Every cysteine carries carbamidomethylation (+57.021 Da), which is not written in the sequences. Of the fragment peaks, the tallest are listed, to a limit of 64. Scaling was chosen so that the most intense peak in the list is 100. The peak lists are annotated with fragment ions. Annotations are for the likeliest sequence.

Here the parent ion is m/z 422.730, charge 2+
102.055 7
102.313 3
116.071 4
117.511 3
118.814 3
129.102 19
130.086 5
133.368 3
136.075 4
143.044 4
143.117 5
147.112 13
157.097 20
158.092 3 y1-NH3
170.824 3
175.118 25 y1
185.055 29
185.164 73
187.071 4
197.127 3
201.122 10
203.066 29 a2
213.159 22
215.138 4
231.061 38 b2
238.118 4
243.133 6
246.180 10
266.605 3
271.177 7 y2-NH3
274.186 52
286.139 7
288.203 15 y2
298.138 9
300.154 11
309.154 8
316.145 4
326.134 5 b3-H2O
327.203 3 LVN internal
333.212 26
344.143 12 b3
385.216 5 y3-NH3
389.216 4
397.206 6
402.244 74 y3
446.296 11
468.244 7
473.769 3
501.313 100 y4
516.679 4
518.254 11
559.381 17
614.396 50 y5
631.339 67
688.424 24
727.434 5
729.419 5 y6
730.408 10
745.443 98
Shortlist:
#1 DDLVNLR	firm
PTMs: none; Elemental formula: C35H61N11O13; Matched intensity: 36%; Bond coverage: 6 of 6; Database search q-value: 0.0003; Protein match: Uncharacterized protein (AXG93_4751s1330, A0A176VHF4); Residues: 434-440; Species: Marchantia polymorpha; Order not fixed by the main ion series: none
Another precursor seems to contribute: VGELLSVK/2 at m/z 422.76, with 147.112: y1, 157.097: b2, 246.180: y2, 286.139: b3, 333.212: y3, 446.296: y4, 559.381: y5, 688.424: y6, 745.443: y7

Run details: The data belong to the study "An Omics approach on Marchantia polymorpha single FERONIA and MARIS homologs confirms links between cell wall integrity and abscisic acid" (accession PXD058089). Source species: Marchantia polymorpha. For digestion, trypsin was used. Spectra were recorded on Q Exactive Plus using HCD fragmentation.